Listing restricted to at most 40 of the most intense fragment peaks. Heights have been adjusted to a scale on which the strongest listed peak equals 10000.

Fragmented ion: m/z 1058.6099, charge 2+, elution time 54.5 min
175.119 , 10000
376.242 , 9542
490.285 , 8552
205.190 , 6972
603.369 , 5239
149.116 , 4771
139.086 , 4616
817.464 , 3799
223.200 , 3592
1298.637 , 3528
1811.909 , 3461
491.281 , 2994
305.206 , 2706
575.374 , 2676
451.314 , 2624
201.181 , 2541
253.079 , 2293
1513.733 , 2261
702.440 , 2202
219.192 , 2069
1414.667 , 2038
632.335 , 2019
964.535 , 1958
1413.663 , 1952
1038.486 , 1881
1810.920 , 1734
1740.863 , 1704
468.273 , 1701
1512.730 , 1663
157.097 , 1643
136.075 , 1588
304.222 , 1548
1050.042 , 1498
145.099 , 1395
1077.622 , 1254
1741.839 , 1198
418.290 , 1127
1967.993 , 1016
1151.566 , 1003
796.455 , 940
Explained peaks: 451.314: y1, 468.273: b1, 796.455: b4, 136.075: immonium Y
Likeliest peptide: [iTRAQ8plex]-YQTVLADTENLLK[iTRAQ8plex]
Match probability: 40%
Runners-up: [iTRAQ8plex]-GAGIPPGSPGTPAHVLRAR at M+1, probability 20%; something unlisted, probability 40%
More than one sequence is compatible with the scan.

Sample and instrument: Species of origin: Penaeus vannamei. Sample details: material: hepatopancreas; treatment: white spot syndrome virus infection; time: 12 h post infection. Peptides were generated by digestion with trypsin. The instrument used was Q Exactive HF.